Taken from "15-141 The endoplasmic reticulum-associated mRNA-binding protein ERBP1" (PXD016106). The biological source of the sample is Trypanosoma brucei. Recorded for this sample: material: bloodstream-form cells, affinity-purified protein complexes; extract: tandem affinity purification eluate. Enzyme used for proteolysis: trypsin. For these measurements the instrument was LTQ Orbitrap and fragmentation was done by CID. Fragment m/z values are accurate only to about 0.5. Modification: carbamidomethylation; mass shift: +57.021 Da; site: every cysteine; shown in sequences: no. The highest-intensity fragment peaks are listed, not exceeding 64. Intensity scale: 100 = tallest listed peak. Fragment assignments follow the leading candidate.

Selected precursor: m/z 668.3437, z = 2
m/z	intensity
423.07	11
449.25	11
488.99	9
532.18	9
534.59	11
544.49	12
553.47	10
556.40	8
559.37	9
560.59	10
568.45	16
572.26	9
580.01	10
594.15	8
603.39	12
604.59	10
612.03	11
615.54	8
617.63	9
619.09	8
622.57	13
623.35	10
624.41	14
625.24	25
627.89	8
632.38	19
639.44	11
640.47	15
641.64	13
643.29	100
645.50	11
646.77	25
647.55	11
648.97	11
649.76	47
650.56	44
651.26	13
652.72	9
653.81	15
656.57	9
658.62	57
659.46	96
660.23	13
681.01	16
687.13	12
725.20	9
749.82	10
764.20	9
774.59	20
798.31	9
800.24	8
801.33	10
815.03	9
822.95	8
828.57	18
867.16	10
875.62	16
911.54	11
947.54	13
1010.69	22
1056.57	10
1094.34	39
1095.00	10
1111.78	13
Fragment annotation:
| m/z | ion |
|---|---|
| 556.40 | y9²⁺ |
| 659.46 | p-H2O²⁺ |
| 911.54 | y7 |
| 947.54 | b8 |
| 1010.69 | y8 |
| 1111.78 | y9 |
Sequence: SHTVFNFNLTR 99%
Chemical formula: C60H90N18O17
Precursor mass error: -0.2 ppm
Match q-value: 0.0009
Species: Trypanosoma brucei
Neutral mass: 1334.673 Da